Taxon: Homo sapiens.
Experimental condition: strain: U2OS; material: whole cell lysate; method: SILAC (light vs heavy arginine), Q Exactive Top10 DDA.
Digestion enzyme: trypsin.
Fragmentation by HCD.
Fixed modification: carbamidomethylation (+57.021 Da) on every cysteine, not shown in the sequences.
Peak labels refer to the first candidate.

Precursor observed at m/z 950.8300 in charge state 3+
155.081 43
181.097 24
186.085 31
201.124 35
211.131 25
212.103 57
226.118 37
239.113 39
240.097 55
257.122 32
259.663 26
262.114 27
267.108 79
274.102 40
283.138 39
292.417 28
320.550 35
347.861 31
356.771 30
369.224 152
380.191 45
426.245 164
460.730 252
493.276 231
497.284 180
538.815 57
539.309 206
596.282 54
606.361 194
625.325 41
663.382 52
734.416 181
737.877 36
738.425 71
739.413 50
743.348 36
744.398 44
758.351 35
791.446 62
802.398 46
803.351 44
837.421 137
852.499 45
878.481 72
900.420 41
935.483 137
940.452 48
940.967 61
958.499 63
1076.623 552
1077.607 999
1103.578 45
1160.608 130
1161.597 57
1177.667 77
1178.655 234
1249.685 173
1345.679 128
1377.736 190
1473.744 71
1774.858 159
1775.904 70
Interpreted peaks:
369.224: y3
426.245: y4
497.284: y5
739.413: y7
852.499: y8
1077.607: y11
539.309: y11^2
1178.655: y12
1249.685: y13
1377.736: y14
958.499: y20^2
267.108: b2
380.191: b3
493.276: b4
606.361: b5
663.382: b6
734.416: b7
791.446: b8
878.481: b9
935.483: b10
1160.608: b13
1345.679: b15
1473.744: b16
744.398: y15-18^2
837.421: y17-17^2
239.113: a2
155.081: int GP
186.085: int GQ
212.103: int GPG
226.118: int PGA
283.138: int GPGA
Match: HELLLGAGSGPGAGQQQATPGALLQ[Deamidated]AGPPR
Match confidence: 0.95
Alternatives: n/a
PTMs: deamidation on Q25
Chemical formula: C123H200N38O40
Precursor error: -3.6 ppm